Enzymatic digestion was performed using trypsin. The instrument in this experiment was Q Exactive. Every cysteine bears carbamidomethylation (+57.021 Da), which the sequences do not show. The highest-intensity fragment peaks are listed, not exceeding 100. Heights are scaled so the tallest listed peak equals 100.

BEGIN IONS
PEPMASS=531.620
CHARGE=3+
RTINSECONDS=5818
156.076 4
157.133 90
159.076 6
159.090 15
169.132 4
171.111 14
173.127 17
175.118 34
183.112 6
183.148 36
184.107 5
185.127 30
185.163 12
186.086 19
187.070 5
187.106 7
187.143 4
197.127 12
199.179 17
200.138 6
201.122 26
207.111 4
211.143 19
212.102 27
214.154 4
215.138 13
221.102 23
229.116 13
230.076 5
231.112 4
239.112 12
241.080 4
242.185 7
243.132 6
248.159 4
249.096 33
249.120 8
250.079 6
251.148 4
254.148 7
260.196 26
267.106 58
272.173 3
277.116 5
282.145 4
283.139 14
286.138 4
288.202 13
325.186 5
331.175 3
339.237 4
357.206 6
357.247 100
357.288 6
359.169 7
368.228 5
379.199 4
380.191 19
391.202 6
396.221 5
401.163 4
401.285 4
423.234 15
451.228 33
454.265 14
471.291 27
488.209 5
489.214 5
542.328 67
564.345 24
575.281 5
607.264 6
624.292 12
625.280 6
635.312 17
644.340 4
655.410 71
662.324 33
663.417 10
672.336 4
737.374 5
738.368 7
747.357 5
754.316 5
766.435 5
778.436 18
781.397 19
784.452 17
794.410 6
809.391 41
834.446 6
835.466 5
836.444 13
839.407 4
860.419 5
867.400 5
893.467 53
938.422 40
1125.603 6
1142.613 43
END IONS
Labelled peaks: 260.196 is y2+, 357.247 is y3+, 471.291 is y4+, 542.328 is y5+, 655.410 is y6+, 784.452 is y7+, 1142.613 is y10+, 185.127 is b2+, 451.228 is b4+, 662.324 is b6+, 809.391 is b7+, 242.185 is y2-H2O+, 339.237 is y3-H2O+, 454.265 is y4-NH3+, 766.435 is y7-H2O+, 157.133 is a2+, 423.234 is a4+, 781.397 is a7+, 183.148 is internal-PL-CO, 184.107 is internal-PN-CO, 186.086 is internal-AN, 211.143 is internal-PL, 212.102 is internal-PN, 215.138 is internal-LE-CO, 239.112 is internal-EH-CO, 243.132 is internal-LE, 249.096 is internal-EH-H2O, 249.120 is internal-FE-CO, 267.106 is internal-EH, 277.116 is internal-FE, 283.139 is internal-ANP, 325.186 is internal-NPL, 359.169 is internal-PNF, 380.191 is internal-LEH, 396.221 is internal-IANP, 488.209 is internal-PNFE, 672.336 is internal-PNFEIA
Candidate sequences:
#1 ALEHPNFEIANPLK: secure, 99%
Modifications: none | Theoretical neutral mass: 1591.8358 Da | Bonds covered: 9 of 13